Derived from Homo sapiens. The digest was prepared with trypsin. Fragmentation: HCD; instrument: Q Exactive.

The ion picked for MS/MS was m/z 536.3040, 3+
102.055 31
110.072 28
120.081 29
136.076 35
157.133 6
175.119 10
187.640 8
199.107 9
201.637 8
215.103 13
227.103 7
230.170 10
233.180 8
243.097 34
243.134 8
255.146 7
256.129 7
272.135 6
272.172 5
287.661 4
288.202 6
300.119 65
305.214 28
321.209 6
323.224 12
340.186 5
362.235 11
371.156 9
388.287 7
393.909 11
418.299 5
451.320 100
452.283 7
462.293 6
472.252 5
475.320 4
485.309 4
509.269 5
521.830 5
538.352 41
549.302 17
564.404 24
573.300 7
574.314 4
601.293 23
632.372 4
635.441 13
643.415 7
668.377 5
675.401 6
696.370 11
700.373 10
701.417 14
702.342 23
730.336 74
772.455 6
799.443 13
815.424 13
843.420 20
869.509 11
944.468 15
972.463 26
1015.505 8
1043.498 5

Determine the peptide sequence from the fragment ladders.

Precursor m/z 536.3040, charge 3+, neutral mass 1605.890 Da.

Starting from water plus a proton (19.018), the y series reads from the C-terminus:
y1 451.320: +432.302 = K(+304.21)
y2 564.404: +113.084 = L/I
y3 635.441: +71.037 = A
Beyond the last y ion, up to the whole peptide (MH+): 971.46 = unidentified residues

With a proton (1.007) as the starting point, the b ladder from the N-terminus reads:
b2 272.135: +271.128 = a gap that could be D + R
b4 472.252: +200.117 = a gap that could be L/I + S, or T + V
b5 601.293: +129.041 = E
b6 730.336: +129.043 = E
b7 843.420: +113.084 = L/I
b8 972.463: +129.043 = E
b9 1043.498: +71.035 = A
From: last b ion; to: whole peptide (MH+ - H2O); difference: 545.39 = a gap that could be K(+304.21) + L/I

What the steps support is [271.128 Da][200.117 Da]EELEALK(+304.21); they leave the rest open. Each L may be isoleucine.

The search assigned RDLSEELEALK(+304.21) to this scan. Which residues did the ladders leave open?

271.128 = RD (calculated 271.128)
200.117 = LS (calculated 200.116)
Peptide mass: 1605.890 Da (calculated).

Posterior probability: 99%
Peak identities: {"451.320": "y1", "564.404": "y2", "635.441": "y3", "272.135": "b2", "472.252": "b4", "601.293": "b5", "730.336": "b6", "843.420": "b7", "972.463": "b8", "1043.498": "b9", "573.300": "a5", "702.342": "a6", "815.424": "a7", "944.468": "a8", "1015.505": "a9", "102.055": "Imm-E", "305.214": "intact tag"}